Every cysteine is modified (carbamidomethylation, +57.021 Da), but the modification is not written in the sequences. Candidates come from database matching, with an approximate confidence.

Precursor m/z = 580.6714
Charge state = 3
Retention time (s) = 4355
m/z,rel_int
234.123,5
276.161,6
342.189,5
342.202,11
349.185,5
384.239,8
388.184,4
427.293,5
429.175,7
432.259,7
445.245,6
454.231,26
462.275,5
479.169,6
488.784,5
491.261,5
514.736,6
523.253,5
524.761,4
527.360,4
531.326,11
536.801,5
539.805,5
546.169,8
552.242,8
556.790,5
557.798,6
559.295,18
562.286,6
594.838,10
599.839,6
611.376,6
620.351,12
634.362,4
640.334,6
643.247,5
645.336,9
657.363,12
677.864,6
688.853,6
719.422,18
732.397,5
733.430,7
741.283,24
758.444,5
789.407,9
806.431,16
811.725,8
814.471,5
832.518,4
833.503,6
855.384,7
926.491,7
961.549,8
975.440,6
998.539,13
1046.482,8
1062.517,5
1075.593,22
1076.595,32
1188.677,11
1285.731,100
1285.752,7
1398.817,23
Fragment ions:
- y_5, 620.351
- y_6, 719.422
- y_8, 961.549
- y_9, 1075.593
- y_10, 1188.677
- y_10²⁺, 594.838
- y_11, 1285.731
- y_12, 1398.817
- b_3, 342.202
- y_11-H2O²⁺, 634.362
- internal PINE, 454.231
Candidates, best first:
* LLDIPINEIVRPGYK [99%]
Modifications: none
Formula: C81H134N20O22
Precursor mass error: -3.3 ppm
Backbone bonds with an ion: 7 of 14
Residues the ladder does not order: L1-D3, E8-I9, R11-K15

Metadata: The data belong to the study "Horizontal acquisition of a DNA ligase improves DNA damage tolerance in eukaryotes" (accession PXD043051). Sample: Adineta vaga. Recorded for this sample: material: whole animal soluble protein extract. enzyme=trypsin. These spectra were measured on timsTOF Pro.